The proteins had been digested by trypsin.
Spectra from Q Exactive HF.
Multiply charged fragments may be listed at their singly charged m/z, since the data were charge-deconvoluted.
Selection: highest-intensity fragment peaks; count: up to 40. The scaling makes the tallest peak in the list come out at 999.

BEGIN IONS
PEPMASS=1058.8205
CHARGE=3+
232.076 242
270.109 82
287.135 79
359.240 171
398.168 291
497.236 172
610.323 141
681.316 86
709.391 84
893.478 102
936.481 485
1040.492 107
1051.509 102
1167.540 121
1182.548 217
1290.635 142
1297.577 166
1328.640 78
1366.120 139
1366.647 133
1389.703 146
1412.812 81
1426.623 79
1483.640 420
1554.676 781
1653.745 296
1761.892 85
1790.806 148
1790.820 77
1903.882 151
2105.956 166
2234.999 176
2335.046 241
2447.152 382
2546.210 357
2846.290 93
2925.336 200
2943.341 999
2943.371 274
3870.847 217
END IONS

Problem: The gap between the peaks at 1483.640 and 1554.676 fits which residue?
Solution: The separation is 71.036, consistent with alanine (A) at residue mass 71.037.

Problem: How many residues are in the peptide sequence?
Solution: Peptide length = 29 residues.

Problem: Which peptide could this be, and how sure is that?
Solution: AC[+57.0215]PDGQVLVESDLHVAGEDMDGYLEDIAR, near certain

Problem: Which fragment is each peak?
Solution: 1554.676 y14; 936.481 y8; 1483.640 y13; 2447.152 y22; 2546.210 y23; 1653.745 y15; 398.168 internal PDGQ; 2943.371 y27; 232.076 b2; 1182.548 y10; 2234.999 y20; 497.236 internal PDGQV; 359.240 y3; 1297.577 y11; 2105.956 y19; 1903.882 y17; 1790.806 y16; 610.323 internal PDGQVL; 1167.540 y21²⁺; 1051.509 y9; 270.109 internal PDG; 1426.623 y12; 1328.640 y24-H2O²⁺

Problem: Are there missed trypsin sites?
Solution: Missed sites: 0.

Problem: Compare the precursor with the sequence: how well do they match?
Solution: Calculated m/z 1058.8167 implies an error of +3.6 ppm.